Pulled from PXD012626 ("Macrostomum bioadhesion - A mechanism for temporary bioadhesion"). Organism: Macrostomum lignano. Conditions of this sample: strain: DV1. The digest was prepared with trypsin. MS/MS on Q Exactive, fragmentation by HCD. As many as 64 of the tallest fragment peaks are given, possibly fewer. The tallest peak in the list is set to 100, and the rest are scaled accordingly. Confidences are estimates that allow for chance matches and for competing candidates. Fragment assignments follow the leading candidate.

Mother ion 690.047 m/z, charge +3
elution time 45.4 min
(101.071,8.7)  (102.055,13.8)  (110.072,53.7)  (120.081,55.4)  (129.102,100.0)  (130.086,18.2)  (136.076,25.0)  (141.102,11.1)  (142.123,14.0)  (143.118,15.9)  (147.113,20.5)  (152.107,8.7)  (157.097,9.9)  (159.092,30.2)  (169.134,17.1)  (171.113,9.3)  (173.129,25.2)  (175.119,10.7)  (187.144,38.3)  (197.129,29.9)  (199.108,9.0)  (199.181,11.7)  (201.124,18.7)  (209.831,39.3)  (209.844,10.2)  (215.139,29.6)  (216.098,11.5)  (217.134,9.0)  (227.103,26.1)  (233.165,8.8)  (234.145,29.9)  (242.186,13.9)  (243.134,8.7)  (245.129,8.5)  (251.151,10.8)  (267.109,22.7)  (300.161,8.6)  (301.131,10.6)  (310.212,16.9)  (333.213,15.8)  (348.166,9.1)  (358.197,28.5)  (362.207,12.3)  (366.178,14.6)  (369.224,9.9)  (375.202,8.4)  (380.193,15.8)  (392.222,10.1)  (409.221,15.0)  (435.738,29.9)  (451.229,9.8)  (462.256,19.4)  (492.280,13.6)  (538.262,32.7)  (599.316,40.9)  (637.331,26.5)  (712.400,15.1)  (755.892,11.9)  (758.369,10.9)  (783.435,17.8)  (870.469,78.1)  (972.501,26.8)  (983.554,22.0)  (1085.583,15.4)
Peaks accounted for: [(147.113, "y1 +K"), (234.145, "y2 +S"), (333.213, "y3 +V"), (462.256, "y4 +E"), (599.316, "y5 +H"), (300.161, "y5²⁺"), (712.400, "y6 +L"), (783.435, "y7 +A"), (392.222, "y7²⁺"), (870.469, "y8 +S"), (435.738, "y8²⁺"), (983.554, "y9 +I"), (492.280, "y9²⁺"), (215.139, "b2 +LT"), (972.501, "b9"), (1085.583, "b10 +L"), (129.102, "y1-H2O"), (130.086, "y1-NH3"), (197.129, "b2-H2O"), (310.212, "b3-H2O"), (187.144, "a2"), (143.118, "int. GL-CO"), (171.113, "int. GL"), (173.129, "int. IS-CO"), (201.124, "int. IS"), (242.186, "int. LK"), (251.151, "int. LH"), (267.109, "int. HE"), (348.166, "int. HEV-H2O"), (366.178, "int. HEV"), (380.193, "int. LHE"), (409.221, "int. SALH"), (451.229, "int. ALHE"), (102.055, "E immonium"), (110.072, "H immonium")]
Putative peptide: LTLKNEESGLISALHEVSK - 99%
Mods: none | Share of listed intensity explained: 64% | Bonds covered: 11 of 18